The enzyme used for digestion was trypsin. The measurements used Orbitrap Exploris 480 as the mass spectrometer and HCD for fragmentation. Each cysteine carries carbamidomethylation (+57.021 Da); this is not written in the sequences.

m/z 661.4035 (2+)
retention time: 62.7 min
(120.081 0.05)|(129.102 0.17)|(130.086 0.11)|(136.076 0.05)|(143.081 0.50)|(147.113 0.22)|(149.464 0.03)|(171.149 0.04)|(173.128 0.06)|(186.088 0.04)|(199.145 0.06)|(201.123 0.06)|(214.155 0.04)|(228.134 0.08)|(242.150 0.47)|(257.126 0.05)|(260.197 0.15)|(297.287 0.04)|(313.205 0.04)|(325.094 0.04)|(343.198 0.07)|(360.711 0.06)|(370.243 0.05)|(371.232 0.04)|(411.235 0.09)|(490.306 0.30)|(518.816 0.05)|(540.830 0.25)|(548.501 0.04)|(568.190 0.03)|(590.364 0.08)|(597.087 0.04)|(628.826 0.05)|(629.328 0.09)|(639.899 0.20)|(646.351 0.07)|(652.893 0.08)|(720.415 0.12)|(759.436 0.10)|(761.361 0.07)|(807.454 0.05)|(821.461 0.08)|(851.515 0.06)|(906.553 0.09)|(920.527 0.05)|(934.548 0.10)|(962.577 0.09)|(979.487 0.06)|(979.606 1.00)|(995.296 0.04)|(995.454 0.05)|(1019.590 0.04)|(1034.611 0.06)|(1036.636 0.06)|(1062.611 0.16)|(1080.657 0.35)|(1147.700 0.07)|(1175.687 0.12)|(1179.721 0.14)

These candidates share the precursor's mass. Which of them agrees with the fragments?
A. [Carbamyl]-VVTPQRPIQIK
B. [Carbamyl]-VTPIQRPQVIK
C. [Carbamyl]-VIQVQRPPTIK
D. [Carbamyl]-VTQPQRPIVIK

Answer: A

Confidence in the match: high, 85%
Fragment ions:
m/z 147.113: y1
m/z 260.197: y2
m/z 979.606: y8
m/z 490.306: y8++
m/z 1080.657: y9
m/z 540.830: y9++
m/z 1179.721: y10
m/z 590.364: y10++
m/z 143.081: b1
m/z 242.150: b2
m/z 343.198: b3
m/z 821.461: b7
m/z 411.235: b7++
m/z 934.548: b8
m/z 1062.611: b9
m/z 1175.687: b10
m/z 129.102: y1-H2O
m/z 130.086: y1-NH3
m/z 370.243: y3-H2O
m/z 371.232: y3-NH3
m/z 962.577: y8-NH3
m/z 214.155: a2
m/z 906.553: a8
m/z 1034.611: a9
m/z 1147.700: a10
m/z 652.893: prec-NH3++
m/z 173.128: VT-CO internal
m/z 201.123: VT internal
m/z 720.415: PQRPIQ internal